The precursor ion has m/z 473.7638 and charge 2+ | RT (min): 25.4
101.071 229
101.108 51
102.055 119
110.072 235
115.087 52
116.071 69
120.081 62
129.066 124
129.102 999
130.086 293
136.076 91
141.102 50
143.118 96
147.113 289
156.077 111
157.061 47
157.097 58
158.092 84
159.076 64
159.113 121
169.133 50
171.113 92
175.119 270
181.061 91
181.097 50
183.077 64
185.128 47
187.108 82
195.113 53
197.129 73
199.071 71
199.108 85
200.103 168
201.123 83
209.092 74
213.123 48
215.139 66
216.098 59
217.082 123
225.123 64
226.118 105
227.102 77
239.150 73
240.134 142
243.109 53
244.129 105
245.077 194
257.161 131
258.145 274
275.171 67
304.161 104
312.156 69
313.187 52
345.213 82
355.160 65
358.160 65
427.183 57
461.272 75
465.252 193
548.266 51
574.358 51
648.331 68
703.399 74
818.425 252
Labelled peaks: 147.113 is y1 +K, 275.171 is y2 +Q, 461.272 is y4 +SV, 574.358 is y5 +L, 703.399 is y6 +E, 818.425 is y7 +D, 244.129 is b2 +KD, 129.102 is y1-H2O, 130.086 is y1-NH3, 257.161 is y2-H2O, 258.145 is y2-NH3, 226.118 is b2-H2O, 227.102 is b2-NH3, 355.160 is b3-H2O, 101.108 is a1, 465.252 is prec-NH3^2, 358.160 is DEL internal, 101.071 is imm(Q), 102.055 is imm(E)
Possible sequences:
#1 KDELSVQK (prob. 0.99)
Chemical formula: C40H71N11O15; Calculated monoisotopic mass: 945.5131 Da; Precursor error: -0.1 ppm; Explained intensity: 47%; Cleavages seen: 6 of 7; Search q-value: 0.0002; Organism: Brugia malayi; Precursor neutral mass: 945.513 Da; Stretches of unproven order: S5-V6

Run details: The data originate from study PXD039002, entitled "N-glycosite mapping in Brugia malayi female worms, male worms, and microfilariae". In terms of species, the sample is from Brugia malayi. The study maps N-linked glycosylation sites across the proteome of the filarial parasite Brugia malayi at three host stages: adult female worms, adult male worms and microfilariae. Tryptic peptides were deglycosylated with PNGase F in 18O water, either without enrichment (total) or after Fbs1-GYR enrichment of N-glycopeptides. Each stage sample was a pooled lysate analysed in technical triplicate. Experimental condition: material: microfilariae; time: microfilariae; treatment: PNGase F deglycosylation in 18O water; extract: total tryptic peptides (no enrichment). Cleavage enzyme: trypsin. Note that the data were acquired on Q Exactive with HCD fragmentation.